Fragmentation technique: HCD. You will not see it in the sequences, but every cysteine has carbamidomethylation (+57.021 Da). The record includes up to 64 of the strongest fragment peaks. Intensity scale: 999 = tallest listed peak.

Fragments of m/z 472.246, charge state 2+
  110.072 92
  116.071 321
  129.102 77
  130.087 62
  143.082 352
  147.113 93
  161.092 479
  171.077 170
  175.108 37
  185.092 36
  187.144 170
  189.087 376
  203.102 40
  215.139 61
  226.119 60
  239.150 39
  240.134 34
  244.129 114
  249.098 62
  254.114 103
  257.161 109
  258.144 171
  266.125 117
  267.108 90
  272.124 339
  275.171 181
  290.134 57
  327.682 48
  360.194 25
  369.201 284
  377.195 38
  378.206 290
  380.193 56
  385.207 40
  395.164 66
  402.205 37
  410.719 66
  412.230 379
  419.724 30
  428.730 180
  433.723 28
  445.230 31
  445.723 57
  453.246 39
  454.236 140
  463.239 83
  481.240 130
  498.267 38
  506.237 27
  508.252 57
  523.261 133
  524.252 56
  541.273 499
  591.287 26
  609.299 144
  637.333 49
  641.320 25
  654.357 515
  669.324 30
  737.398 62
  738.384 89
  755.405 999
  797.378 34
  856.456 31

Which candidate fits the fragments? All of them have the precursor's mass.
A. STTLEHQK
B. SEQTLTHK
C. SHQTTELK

Select A (STTLEHQK). Matching the b and y ions to the spectrum gives 14 for A, 4 for B and 5 for C.

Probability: 99%
What each peak is:
| m/z | ion |
|---|---|
| 755.405 | y6 |
| 654.357 | y5 |
| 541.273 | y4 |
| 161.092 | a2 |
| 412.230 | y3 |
| 189.087 | b2 |
| 272.124 | b3-18 |
| 378.206 | y6^2 |
| 369.201 | y6-18^2 |
| 275.171 | y2 |
| 428.730 | y7^2 |
| 258.144 | y2-17 |
| 187.144 | internal TL-28 |
| 171.077 | b2-18 |
| 523.261 | y4-18 |
| 481.240 | internal TLEH |
| 266.125 | internal HQ |
| 257.161 | y2-18 |
| 147.113 | y1 |
| 110.072 | imm H |
| 267.108 | internal EH |
| 738.384 | y6-17 |
| 463.239 | p-18^2 |
| 129.102 | y1-18 |
| 249.098 | internal EH-18 |
| 130.087 | y1-17 |
| 737.398 | y6-18 |
| 215.139 | internal TL |
| 508.252 | internal LEHQ |
| 290.134 | b3 |
| 380.193 | internal LEH |
| 637.333 | y5-17 |
| 327.682 | y5^2 |
| 203.102 | internal TT |
| 385.207 | b4-18 |
| 175.108 | internal TT-28 |
| 185.092 | internal TT-18 |
| 797.378 | b7 |
| 856.456 | y7 |
| 445.230 | internal TTLE |
| 419.724 | y7-18^2 |
| 669.324 | b6 |